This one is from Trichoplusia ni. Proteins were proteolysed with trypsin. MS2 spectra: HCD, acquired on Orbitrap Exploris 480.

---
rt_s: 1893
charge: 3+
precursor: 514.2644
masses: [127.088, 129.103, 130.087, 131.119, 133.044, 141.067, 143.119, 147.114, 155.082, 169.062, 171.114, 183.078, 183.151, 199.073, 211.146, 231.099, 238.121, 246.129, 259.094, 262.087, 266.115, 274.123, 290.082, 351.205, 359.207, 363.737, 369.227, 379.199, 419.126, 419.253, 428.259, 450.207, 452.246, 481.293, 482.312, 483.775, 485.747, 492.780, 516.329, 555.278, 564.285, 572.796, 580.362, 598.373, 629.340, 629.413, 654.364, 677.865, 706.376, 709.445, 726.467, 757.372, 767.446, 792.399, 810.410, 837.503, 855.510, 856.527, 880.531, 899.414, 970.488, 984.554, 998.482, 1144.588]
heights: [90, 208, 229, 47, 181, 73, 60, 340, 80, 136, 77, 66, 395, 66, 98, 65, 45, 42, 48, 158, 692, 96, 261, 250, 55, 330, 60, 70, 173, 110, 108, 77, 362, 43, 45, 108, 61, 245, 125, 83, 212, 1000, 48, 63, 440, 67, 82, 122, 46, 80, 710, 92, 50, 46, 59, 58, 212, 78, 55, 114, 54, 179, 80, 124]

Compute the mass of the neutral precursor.
It is 1539.771 Da, since (m/z − 1.00728) × 3 gives that value.

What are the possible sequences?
{"EGPLC(+57.02)EEPIRNVK": "99%"}

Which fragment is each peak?
ion	m/z
y1	147.114
y4	516.329
y5	629.413
y6	726.467
y6^2	363.737
y7	855.510
y7^2	428.259
y8	984.554
y8^2	492.780
y9	1144.588
y9^2	572.796
y10^2	629.340
y11^2	677.865
y11^3	452.246
y12^2	706.376
y1-H2O	129.103
y1-NH3	130.087
y6-NH3	709.445
y7-H2O	837.503
y7-H2O^2	419.253
y8-H2O^2	483.775
y9-NH3^2	564.285
b2-H2O	169.062
b3-H2O	266.115
b4-H2O	379.199
internal GP-CO	127.088
internal GP	155.082
internal PL-CO	183.151
internal PL	211.146
internal EE-CO	231.099
internal LC(+57.02)-CO	246.129
internal EE	259.094
internal C(+57.02)E-CO	262.087
internal LC(+57.02)	274.123
internal C(+57.02)E	290.082
internal C(+57.02)EE	419.126
internal PIRN	481.293
internal PIRNV	580.362
imm C(cam)	133.044